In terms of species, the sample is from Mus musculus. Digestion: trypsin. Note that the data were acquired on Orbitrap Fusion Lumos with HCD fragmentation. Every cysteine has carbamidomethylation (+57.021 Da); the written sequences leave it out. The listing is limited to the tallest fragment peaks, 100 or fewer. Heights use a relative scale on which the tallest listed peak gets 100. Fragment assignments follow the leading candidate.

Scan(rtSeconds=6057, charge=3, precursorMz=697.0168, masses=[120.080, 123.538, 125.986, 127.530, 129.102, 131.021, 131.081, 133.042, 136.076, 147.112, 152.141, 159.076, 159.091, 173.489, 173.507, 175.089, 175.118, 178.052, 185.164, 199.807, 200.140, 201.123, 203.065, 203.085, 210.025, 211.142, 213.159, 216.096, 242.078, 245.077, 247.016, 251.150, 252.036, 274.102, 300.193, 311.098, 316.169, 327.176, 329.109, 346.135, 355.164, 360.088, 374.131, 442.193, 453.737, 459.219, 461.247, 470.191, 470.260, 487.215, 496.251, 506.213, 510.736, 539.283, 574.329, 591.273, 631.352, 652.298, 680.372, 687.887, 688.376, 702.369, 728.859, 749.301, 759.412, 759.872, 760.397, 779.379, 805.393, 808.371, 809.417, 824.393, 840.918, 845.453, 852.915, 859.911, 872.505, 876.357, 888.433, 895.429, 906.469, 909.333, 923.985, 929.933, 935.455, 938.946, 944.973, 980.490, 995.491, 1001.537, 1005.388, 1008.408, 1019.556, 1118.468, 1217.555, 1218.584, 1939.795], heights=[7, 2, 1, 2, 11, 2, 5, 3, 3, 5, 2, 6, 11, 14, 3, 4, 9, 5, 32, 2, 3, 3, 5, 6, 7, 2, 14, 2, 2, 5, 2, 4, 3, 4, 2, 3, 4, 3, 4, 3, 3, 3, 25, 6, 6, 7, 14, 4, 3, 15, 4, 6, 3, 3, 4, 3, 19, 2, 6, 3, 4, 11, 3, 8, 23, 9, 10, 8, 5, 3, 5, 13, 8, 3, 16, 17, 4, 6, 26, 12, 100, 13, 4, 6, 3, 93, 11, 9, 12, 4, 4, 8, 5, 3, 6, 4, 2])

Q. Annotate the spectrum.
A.
ion	m/z
y1	175.118
a2	185.164
b2	213.159
b3	300.193
y4	461.247
y5	574.329
y6	631.352
y8	759.412
y14++	759.872
y15++	824.393
y16++	859.911
y9	872.505
y17++	895.429
y18-H2O++	929.933
y18++	938.946
y19++	995.491
y10	1001.537
b11	1217.555

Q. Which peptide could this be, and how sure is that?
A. VLSAAEDRMDELGAGIAQSR 0.99

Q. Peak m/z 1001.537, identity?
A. m/z 1001.537 = y10; the last 10 residues (ELGAGIAQSR), charge 1+.